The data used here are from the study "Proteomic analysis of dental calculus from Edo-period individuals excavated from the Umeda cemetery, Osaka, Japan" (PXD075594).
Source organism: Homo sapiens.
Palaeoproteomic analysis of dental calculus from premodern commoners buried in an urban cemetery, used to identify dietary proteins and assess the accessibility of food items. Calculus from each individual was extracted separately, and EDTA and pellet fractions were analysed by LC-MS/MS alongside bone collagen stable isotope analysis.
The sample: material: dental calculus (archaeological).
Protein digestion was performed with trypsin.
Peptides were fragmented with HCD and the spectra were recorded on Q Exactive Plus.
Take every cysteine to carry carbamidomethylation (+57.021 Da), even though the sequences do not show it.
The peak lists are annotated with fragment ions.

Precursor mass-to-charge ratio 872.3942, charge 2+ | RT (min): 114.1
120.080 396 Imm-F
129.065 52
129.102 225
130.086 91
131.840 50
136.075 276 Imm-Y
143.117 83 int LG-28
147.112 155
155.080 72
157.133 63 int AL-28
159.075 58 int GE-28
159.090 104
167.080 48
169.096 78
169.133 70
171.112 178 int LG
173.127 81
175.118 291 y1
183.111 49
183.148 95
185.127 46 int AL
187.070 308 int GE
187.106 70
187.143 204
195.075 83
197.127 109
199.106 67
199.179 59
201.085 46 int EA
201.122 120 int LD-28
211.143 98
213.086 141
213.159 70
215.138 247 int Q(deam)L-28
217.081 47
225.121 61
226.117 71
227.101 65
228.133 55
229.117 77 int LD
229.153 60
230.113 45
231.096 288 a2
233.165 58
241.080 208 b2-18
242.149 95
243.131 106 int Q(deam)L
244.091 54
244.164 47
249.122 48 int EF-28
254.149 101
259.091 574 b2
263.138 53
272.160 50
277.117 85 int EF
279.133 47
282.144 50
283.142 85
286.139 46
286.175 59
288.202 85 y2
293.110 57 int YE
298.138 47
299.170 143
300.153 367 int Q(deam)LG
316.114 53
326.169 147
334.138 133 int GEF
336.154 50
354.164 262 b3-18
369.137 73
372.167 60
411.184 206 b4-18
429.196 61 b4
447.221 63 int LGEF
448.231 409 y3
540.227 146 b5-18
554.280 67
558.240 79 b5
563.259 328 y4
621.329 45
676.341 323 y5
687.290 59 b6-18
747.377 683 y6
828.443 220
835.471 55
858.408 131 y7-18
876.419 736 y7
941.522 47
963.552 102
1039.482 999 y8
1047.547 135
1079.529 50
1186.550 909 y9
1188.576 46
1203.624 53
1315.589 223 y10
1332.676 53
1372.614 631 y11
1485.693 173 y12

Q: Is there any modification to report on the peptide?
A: Yes, namely deamidation on Q2.

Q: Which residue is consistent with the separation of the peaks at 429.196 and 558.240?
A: For a gap of 129.044, the match is glutamate (E), with residue mass 129.043.

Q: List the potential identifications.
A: {"EQ(deam)LGEFYEALDCLR": 0.98}

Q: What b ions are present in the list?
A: b2, b4 and b5.

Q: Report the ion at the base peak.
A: The ion y8 gives the peak at m/z 1039.482; it corresponds to the last 8 residues (YEALDCLR), charge 1+.

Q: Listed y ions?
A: y1, y2, y3, y4, y5, y6, y7, y8, y9, y10, y11 and y12.

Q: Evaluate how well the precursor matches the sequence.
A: m/z calculated: 872.3984. Resulting error: -4.8 ppm.